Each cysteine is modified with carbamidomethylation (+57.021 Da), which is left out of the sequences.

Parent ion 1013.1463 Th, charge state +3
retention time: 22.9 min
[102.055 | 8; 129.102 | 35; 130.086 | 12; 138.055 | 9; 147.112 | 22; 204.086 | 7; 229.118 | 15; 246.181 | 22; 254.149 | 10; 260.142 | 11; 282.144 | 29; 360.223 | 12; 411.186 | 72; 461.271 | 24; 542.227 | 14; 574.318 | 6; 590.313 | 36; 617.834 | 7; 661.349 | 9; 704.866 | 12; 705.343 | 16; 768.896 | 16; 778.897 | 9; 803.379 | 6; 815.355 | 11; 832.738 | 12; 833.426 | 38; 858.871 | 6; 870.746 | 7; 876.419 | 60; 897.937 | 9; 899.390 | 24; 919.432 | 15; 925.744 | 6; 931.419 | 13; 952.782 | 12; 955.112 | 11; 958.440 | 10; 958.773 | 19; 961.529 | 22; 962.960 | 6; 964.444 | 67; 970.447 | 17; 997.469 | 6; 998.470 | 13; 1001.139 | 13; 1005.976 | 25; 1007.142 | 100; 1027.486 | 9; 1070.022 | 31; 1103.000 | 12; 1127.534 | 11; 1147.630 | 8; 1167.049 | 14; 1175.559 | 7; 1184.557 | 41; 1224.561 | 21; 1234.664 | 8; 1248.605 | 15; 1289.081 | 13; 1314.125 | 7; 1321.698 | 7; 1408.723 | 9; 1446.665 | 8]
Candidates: {"[-17.0265]-QAVEMKNDKSEEEQSSSSVKKDETNVK": 0.99}
Mods: cyclisation to pyroglutamate on the N-terminus | Calculated monoisotopic mass: 3036.4194 Da | Mass error: -0.8 ppm | From protein: Heterogeneous nuclear ribonucleoproteins C1/C2 (HNRNPC, P07910) | Organism: Homo sapiens | Neutral mass: 3036.417 Da
Marked peaks: y1+ at 147.112, y2+ at 246.181, y3+ at 360.223, y4+ at 461.271, y5+ at 590.313, y6+ at 705.343, y8+ at 961.529, y10+ at 1147.630, y10++ at 574.318, y11+ at 1234.664, y11++ at 617.834, y12+ at 1321.698, y12++ at 661.349, y13+ at 1408.723, y13++ at 704.866, y14++ at 768.896, y16++ at 897.937, y18++ at 1005.976, y19++ at 1070.022, y20++ at 1127.534, y21++ at 1184.557, y22++ at 1248.605, y23++ at 1314.125, y24+++ at 919.432, b3+ at 282.144, b4+ at 411.186, b5+ at 542.227, b8+ at 899.390, b9+ at 1027.486, b14++ at 815.355, b15++ at 858.871, b20++ at 1103.000, b21++ at 1167.049, b22++ at 1224.561, b23++ at 1289.081, y1-H2O+ at 129.102, y1-NH3+ at 130.086, y18-NH3++ at 997.469, y21-H2O++ at 1175.559, a3+ at 254.149, precursor-H2O+++ at 1007.142, int VE at 229.118, int MK at 260.142, imm. E at 102.055

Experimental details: The sample analysed here came from Homo sapiens. Recorded for this sample: method: strong cation exchange fractionation; extract: strong cation exchange peptide fraction; fraction: SCX fraction 4. Enzyme used for proteolysis: trypsin. The method of fragmentation was HCD.